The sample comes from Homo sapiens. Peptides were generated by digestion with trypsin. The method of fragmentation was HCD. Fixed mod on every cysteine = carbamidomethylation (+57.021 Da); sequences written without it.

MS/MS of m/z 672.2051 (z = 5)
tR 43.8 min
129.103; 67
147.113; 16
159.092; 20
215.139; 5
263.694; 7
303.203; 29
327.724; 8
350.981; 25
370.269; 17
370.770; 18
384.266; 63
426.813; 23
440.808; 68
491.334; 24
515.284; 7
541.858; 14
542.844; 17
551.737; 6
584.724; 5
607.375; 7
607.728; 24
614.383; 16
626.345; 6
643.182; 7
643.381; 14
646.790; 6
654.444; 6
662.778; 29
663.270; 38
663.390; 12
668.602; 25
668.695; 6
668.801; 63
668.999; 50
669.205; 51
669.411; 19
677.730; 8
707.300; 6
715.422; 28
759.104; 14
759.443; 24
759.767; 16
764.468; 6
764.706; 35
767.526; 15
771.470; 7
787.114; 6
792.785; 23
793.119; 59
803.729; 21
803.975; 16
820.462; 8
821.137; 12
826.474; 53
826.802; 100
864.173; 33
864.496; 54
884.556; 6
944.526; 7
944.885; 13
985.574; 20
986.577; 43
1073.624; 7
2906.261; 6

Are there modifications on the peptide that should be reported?
Nope.

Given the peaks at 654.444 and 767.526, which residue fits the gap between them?
The spacing of 113.082 matches leucine or isoleucine (L/I), whose residue mass is 113.084.

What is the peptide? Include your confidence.
1. RKLKGAILTTMLATRNFSAAKSLLKKPDGVK (99%)

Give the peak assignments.
129.103 [y1-H2O+], 147.113 [y1+], 215.139 [int LT], 263.694 [b4++], 303.203 [y3+], 327.724 [b6++], 384.266 [b7++], 440.808 [b8++], 491.334 [b9++], 515.284 [y5+], 541.858 [b10++], 542.844 [y10++], 607.375 [b11++], 626.345 [y6-NH3+], 643.381 [y6+], 654.444 [b6+], 668.602 [precursor-H2O^5], 668.801 [precursor-NH3^5], 668.999 [precursor-NH3^5 iso1], 669.205 [precursor-NH3^5 iso2], 669.411 [y13-NH3++], 677.730 [y19+++], 715.422 [y20+++], 759.104 [y21+++], 759.443 [y21+++ iso1], 767.526 [b7+], 771.470 [y7+], 792.785 [y22+++], 793.119 [y22+++ iso1], 826.474 [y23+++], 826.802 [y23+++ iso1], 864.173 [y24+++], 884.556 [y8+]

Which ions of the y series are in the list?
y1, y3, y5, y6, y7, y8, y10, y19, y20, y21, y22, y23 and y24.